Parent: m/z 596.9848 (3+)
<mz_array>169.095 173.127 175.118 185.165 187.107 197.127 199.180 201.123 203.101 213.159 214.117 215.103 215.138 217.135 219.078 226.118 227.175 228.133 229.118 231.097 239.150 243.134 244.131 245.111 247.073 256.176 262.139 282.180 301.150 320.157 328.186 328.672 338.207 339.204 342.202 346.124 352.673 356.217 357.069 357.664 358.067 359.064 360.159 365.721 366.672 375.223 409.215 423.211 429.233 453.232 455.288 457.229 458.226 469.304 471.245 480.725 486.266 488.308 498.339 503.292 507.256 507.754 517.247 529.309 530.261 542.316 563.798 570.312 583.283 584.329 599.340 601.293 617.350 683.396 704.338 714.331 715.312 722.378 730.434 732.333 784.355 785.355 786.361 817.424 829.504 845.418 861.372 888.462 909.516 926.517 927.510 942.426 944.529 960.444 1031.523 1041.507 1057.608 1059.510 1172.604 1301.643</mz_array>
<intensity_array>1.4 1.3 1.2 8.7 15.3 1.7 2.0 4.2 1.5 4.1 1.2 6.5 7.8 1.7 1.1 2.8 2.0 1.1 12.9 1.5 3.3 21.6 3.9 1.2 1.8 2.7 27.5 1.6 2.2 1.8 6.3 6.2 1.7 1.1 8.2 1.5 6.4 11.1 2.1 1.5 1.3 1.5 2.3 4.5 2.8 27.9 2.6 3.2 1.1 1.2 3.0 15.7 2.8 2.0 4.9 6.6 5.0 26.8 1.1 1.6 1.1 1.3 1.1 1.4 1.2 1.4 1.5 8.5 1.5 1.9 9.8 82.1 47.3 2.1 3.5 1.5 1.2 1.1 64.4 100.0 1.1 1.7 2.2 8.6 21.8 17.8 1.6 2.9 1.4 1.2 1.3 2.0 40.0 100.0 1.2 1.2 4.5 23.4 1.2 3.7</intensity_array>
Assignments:
185.165 → int VI-CO
187.107 → int DV-CO
199.180 → int IL-CO
201.123 → int LD-CO
203.101 → int TE-CO
213.159 → int VI
215.103 → int DV
215.138 → int IE-CO
219.078 → int DM-CO
227.175 → int IL
229.118 → int LD
231.097 → int TE
239.150 → b2-NH3
243.134 → int IE
244.131 → y2-H2O
245.111 → y2-NH3
247.073 → int DM
256.176 → b2
262.139 → y2
301.150 → b5++
328.186 → int LDV
338.207 → int IEI-H2O
342.202 → int VIE
346.124 → int TED
356.217 → int IEI
357.664 → b6-H2O++
360.159 → int DML
365.721 → y6++
366.672 → b6++
375.223 → y3
423.211 → b7++
455.288 → int VIEI
457.229 → int DVIE
469.304 → int IEIL
471.245 → int EILD
480.725 → b8++
486.266 → b4
488.308 → y4
529.309 → y9++
530.261 → b9++
583.283 → b5-H2O
599.340 → y5-H2O
601.293 → b5
617.350 → y5
704.338 → a6
715.312 → b6-NH3
730.434 → y6
732.333 → b6
817.424 → a7
829.504 → y7
845.418 → b7
926.517 → y8-H2O
927.510 → y8-NH3
942.426 → b8-H2O
944.529 → y8
960.444 → b8
1031.523 → a9
1041.507 → b9-H2O
1057.608 → y9
1059.510 → b9
1172.604 → b10
1301.643 → b11
Proposed peptide: VRTEDMLDVIEILDK
How sure: 0.99
Elemental formula: C77H133N19O27S
Theoretical neutral mass: 1787.9339 Da
Precursor mass error: -0.7 ppm
Cleavages seen: 11 of 14
Species: Aquifex aeolicus
Measured neutral mass: 1787.933 Da

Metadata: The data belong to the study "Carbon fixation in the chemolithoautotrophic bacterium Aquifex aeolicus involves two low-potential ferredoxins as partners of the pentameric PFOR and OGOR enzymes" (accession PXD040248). Sample origin: Aquifex aeolicus. Sample conditions: strain: VF5; material: cells; medium: SME mineral medium with thiosulfate under H2/CO2; time: late exponential phase; extract: total protein extract (5% SDS), S-Trap digestion. Enzymatic digestion was performed using trypsin. Acquisition details: instrument Q Exactive, fragmentation HCD.